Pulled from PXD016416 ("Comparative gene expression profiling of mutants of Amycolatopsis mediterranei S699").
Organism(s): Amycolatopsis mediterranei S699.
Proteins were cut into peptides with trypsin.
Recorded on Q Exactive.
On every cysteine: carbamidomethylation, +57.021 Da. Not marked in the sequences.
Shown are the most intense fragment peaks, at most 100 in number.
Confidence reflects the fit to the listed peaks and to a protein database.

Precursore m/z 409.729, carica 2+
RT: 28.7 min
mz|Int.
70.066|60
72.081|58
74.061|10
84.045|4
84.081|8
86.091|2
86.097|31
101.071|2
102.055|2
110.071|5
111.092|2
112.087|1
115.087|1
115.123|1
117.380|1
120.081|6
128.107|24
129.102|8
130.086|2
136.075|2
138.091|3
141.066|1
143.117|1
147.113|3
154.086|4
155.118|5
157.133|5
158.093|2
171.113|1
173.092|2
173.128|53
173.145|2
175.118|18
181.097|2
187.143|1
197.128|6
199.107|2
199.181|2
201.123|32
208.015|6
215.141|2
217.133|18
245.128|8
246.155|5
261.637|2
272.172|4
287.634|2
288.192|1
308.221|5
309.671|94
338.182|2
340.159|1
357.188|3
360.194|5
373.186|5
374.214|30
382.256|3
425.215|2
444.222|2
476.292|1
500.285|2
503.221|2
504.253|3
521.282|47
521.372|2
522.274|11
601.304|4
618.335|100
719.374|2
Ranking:
  VTPFQAR (confident, 99%)
Mods: none
Chemical formula: C37H59N11O10
Calculated mass: 817.4446 Da
Intensity explained: 77%
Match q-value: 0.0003
Organism: Amycolatopsis mediterranei
Fragment assignments:
70.066	immonium P
72.081	immonium V
74.061	immonium T
84.045	immonium Q-NH3
101.071	immonium Q
112.087	immonium R-NH3
120.081	immonium F
158.093	y1-NH3
171.113	int TP-CO
173.128	a2
175.118	y1
181.097	int TP-H2O
199.107	int TP
201.123	b2
217.133	int PF-CO
245.128	int PF
246.155	y2
309.671	y5++
357.188	y3-NH3
360.194	y6++
373.186	int PFQ
374.214	y3
444.222	int PFQA
504.253	y4-NH3
521.282	y4
601.304	y5-NH3
618.335	y5